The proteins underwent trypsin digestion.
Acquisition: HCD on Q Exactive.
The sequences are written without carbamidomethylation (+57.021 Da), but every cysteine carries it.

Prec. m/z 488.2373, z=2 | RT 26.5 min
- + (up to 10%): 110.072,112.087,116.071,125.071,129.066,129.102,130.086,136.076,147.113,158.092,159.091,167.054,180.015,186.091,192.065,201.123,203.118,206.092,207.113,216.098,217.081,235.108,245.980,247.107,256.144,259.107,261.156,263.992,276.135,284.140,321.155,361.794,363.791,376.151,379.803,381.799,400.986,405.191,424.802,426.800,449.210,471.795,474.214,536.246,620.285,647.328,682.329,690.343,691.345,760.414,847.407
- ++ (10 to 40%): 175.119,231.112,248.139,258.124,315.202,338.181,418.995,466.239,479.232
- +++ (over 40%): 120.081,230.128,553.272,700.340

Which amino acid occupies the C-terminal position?
Arginine (R)

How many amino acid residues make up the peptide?
Residues: 7.

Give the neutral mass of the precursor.
Neutral mass: 974.460 Da; formula: (m/z − 1.00728) × 2.

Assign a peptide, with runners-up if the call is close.
* QFFSQYR (prob. 99%)

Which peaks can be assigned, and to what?
y1 +R = 175.119; y2 +Y = 338.181; y3 +Q = 466.239; y4 +S = 553.272; y5 +F = 700.340; y6 +F = 847.407; b2 +QF = 276.135; y1-NH3 = 158.092; y2-NH3 = 321.155; y3-NH3 = 449.210; y4-NH3 = 536.246; y5-H2O = 682.329; b2-H2O = 258.124; b2-NH3 = 259.107; b3-H2O = 405.191; b5-H2O = 620.285; a2 = 248.139; precursor-H2O^2 = 479.232; int(FS-CO) = 207.113; int(SQ) = 216.098; int(FS) = 235.108; imm. R-NH3 = 112.087; imm. F = 120.081; imm. Y = 136.076